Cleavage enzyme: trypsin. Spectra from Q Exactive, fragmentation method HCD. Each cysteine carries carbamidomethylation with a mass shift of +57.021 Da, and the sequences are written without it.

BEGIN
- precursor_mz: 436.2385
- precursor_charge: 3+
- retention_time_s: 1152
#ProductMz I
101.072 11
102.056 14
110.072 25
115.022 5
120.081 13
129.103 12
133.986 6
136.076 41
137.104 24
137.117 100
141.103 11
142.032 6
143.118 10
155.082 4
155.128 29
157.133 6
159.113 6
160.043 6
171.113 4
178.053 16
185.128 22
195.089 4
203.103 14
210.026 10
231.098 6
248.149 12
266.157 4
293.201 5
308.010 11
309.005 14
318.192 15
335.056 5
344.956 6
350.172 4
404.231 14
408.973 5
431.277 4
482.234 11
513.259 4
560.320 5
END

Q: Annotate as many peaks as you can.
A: y(1) +K(+8) (155.128) | y(2) +Y (318.192) | y(3) +L (431.277) | y(4) +E (560.320) | b(2) +TE (231.098) | b(4) +K(+8)D (482.234) | y(1)-18 (137.117) | y(6)-18^2 (404.231) | a(2) (203.103) | Imm-E (102.056) | Imm-Y (136.076)

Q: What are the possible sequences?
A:
1) TEK(+8)DEK(+8)ELYK(+8) (very strong)

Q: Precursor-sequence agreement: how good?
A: We calculate m/z 436.2366, so the error is +4.5 ppm.